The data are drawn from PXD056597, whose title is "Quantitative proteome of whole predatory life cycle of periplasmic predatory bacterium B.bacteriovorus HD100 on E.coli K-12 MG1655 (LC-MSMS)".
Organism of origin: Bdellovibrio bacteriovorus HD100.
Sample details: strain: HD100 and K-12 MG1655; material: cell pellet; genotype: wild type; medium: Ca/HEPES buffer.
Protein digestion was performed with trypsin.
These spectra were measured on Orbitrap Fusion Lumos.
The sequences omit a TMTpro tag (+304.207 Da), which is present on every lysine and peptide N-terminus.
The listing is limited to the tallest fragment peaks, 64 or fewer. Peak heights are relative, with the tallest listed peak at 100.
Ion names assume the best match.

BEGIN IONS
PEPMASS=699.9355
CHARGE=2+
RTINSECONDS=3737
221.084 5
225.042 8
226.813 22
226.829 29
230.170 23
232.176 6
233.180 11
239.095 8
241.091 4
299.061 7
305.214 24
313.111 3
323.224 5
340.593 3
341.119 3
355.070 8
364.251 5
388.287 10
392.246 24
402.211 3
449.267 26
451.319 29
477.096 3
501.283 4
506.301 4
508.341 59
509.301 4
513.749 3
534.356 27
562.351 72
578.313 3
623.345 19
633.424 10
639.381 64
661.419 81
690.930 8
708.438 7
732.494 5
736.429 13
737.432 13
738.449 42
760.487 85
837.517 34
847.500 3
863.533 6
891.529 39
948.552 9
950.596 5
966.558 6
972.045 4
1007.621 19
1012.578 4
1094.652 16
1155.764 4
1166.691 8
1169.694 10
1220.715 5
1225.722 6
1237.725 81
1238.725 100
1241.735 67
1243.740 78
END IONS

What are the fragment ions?
whole tag 305.214
a1 364.251
b1 392.246
b2 449.267
y1 451.319
y2 508.341
a3 534.356
b3 562.351
a4 633.424
y3 639.381
b4 661.419
precursor-H2O²⁺ 690.930
a5 732.494
y4 738.449
b5 760.487
y5 837.517
a6 863.533
b6 891.529
b7 948.552
y6 950.596
y7 1007.621

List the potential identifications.
SGIVVMGK
Reliability: 99%
Other possibilities: none

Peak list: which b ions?
b1, b2, b3, b4, b5, b6 and b7.

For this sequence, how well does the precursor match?
The expected m/z is 699.9354, making the error +0.2 ppm.

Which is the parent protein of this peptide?
Glutamyl-tRNA(Gln) amidotransferase subunit A (gatA, Q6MRL7), residues 113 to 120.

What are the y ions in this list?
y1, y2, y3, y4, y5, y6 and y7.